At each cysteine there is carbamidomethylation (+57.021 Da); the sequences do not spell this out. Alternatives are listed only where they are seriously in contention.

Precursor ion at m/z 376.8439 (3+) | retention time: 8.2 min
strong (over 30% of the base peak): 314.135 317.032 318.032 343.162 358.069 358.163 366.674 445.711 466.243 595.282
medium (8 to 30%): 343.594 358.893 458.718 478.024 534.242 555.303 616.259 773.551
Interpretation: THGTHEYQR
Posterior probability: 99%
PTMs: none
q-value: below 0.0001
Protein match: Large ribosomal subunit protein uL3 (rplC, Q1D706)
Residues: 136-144
Organism: Myxococcus xanthus
Order not shown by the fragments: G3-T4, Y7-R9
Annotated peaks: 358.163: y5-NH3++, 343.162: y8+++, 595.282: y4, 445.711: y7++, 366.674: y5++, 466.243: y3, 534.242: b5

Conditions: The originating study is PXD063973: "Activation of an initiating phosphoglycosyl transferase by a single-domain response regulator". The sample was obtained from Myxococcus xanthus DK 1622. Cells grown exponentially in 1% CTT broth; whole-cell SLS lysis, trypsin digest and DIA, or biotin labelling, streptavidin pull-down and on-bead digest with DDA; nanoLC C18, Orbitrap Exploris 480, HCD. Sample details: strain: DK1622 background; material: cells. Digested with trypsin. Fragmentation: HCD; instrument: Orbitrap Exploris 480.